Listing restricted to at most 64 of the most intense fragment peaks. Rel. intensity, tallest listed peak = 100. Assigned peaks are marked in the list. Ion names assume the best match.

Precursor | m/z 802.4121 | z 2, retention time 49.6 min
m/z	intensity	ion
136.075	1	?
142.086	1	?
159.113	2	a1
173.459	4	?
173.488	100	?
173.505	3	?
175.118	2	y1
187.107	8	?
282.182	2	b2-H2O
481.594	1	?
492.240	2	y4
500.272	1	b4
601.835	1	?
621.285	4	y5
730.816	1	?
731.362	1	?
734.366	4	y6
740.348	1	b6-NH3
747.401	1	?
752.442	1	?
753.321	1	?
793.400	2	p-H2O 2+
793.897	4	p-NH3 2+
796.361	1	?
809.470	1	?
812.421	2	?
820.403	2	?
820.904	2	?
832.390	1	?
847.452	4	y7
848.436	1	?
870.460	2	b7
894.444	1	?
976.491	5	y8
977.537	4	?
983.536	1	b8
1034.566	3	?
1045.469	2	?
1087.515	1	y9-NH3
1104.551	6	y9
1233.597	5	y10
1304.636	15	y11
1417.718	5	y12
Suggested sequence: K[Carboxymethyl]LAEQELIETSER
Reliability: likely, 75%

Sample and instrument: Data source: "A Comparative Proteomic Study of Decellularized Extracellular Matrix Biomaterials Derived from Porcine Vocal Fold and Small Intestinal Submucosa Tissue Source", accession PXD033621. The sample was sourced from Sus scrofa. Experimental condition: material: vocal fold; treatment: decellularized. The proteins had been digested by trypsin. The mass spectrometer was Orbitrap Fusion.